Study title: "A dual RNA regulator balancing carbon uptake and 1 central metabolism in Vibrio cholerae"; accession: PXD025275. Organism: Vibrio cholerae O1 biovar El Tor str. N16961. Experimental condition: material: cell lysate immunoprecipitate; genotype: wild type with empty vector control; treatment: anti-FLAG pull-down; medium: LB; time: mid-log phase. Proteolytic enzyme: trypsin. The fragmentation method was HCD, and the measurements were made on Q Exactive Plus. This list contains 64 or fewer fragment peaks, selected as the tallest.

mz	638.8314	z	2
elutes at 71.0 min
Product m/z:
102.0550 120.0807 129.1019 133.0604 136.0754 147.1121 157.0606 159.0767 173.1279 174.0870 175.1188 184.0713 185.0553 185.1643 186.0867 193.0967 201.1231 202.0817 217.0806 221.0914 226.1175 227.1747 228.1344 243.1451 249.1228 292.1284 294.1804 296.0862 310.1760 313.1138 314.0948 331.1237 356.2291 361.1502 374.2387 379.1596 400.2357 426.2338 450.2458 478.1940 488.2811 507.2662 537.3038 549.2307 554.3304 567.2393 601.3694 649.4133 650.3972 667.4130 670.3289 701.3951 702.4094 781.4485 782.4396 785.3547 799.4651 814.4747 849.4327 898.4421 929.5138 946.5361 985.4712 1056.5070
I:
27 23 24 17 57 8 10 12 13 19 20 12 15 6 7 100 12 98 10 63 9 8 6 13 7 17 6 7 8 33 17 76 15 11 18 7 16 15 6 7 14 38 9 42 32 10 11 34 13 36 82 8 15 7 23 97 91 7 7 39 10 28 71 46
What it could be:
#1 NSEFPTLNKLN | confident, 99%
Chemical formula: C56H89N15O19 | Precursor error: +1.8 ppm | Explained intensity: 42% | Bonds covered: 8 of 10 | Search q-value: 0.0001 | From protein: DamX-related protein (VC_A0573, Q9KM16) | Position in protein: 185-195
Assignments: 202.0817 -> b(2); 799.4651 -> y(7); 331.1237 -> b(3); 667.4130 -> internal-PTLNKL; 313.1138 -> b(3)-H2O; 554.3304 -> internal-PTLNK; 946.5361 -> y(8); 102.0550 -> immonium E; 782.4396 -> y(7)-NH3; 120.0807 -> immonium F; 174.0870 -> a(2); 374.2387 -> y(3); 133.0604 -> y(1); 314.0948 -> b(3)-NH3; 400.2357 -> y(7)++; 426.2338 -> internal-PTLN; 702.4094 -> y(6); 185.0553 -> b(2)-NH3; 356.2291 -> y(3)-H2O; 488.2811 -> y(4); 184.0713 -> b(2)-H2O; 601.3694 -> y(5); 929.5138 -> y(8)-NH3; 781.4485 -> y(7)-H2O; 478.1940 -> b(4); 228.1344 -> y(2)-H2O